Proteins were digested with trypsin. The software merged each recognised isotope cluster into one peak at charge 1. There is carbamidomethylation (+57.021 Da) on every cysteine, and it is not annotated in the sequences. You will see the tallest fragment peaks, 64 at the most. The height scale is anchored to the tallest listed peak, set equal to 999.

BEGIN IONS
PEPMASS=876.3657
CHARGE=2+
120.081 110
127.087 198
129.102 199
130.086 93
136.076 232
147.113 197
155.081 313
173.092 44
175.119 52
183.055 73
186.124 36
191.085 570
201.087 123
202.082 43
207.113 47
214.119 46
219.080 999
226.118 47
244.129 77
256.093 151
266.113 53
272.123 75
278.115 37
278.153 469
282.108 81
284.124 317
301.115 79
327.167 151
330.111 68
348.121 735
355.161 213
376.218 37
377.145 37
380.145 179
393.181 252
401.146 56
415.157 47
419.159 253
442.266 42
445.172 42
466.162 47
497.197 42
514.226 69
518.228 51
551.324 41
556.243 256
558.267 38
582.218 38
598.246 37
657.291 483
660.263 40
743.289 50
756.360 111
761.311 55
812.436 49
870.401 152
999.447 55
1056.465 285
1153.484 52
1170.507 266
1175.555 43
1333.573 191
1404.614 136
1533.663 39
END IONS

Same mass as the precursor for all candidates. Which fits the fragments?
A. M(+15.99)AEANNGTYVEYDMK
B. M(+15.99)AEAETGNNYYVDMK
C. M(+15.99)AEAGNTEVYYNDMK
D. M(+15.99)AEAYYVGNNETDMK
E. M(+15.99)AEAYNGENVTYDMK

E (M(+15.99)AEAYNGENVTYDMK).

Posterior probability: 99%
Peak annotations: 129.102 y1-H2O; 130.086 y1-NH3; 136.076 immonium Y; 147.113 y1; 155.081 b2-CH4SO; 173.092 internal AE-CO; 186.124 internal NV-CO; 191.085 a2; 201.087 internal AE; 214.119 internal NV; 219.080 b2; 272.123 internal AEA; 278.115 internal YN; 278.153 y2; 284.124 b3-CH4SO; 301.115 internal NGE; 330.111 b3-H2O; 348.121 b3; 355.161 b4-CH4SO; 380.145 internal TYD; 393.181 y3; 401.146 b4-H2O; 415.157 internal NGEN; 419.159 b4; 518.228 b5-CH4SO; 556.243 y4; 582.218 b5; 657.291 y5; 756.360 y6; 870.401 y7; 999.447 y8; 1056.465 y9; 1153.484 y10-NH3; 1170.507 y10; 1333.573 y11; 1404.614 y12; 1533.663 y13